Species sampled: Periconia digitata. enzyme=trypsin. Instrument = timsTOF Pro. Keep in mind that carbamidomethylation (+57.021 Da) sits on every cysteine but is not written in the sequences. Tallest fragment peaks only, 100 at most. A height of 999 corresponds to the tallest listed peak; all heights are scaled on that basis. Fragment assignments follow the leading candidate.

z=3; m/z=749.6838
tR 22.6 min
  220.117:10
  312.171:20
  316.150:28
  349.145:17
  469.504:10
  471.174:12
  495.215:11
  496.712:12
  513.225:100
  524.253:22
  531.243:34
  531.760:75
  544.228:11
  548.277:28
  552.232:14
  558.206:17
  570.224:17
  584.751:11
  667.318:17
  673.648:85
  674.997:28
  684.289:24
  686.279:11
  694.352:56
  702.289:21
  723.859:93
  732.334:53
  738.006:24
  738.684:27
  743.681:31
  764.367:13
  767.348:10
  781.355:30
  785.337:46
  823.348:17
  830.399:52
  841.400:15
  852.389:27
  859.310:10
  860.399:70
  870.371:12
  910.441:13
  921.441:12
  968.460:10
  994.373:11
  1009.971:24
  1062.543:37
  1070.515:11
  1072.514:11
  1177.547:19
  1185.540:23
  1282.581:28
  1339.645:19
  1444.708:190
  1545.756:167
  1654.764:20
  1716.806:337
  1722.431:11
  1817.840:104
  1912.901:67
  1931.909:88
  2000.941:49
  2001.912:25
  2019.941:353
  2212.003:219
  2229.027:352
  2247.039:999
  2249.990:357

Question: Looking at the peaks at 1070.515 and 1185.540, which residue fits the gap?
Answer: The gap amounts to 115.025; the matching residue is aspartate (D) at residue mass 115.027.

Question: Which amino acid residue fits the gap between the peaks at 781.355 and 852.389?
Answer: Measured gap 71.034 versus residue mass 71.037: a match to alanine (A).

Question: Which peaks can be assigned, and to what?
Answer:
312.171,y2
524.253,y4
781.355,y6
852.389,y7
1062.543,y9
531.760,y9^2+
1177.547,y10
694.352,y12^2+
1444.708,y13
1545.756,y14
830.399,y15^2+
1716.806,y16
1817.840,y17
1931.909,y18
1009.971,y19^2+
673.648,y19^3+
316.150,b3
531.243,b5
702.289,b7
1070.515,b11
1185.540,b12
1282.581,b13
764.367,y14-H2O^2+
2000.941,y19-H2O
2001.912,y19-NH3
513.225,b5-H2O
684.289,b7-H2O
785.337,b8-H2O
743.681,p-H2O^3+
2247.039,p

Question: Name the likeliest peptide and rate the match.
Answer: EVSNTGNTGPIDPLAEQPDHR
Posterior probability: 99%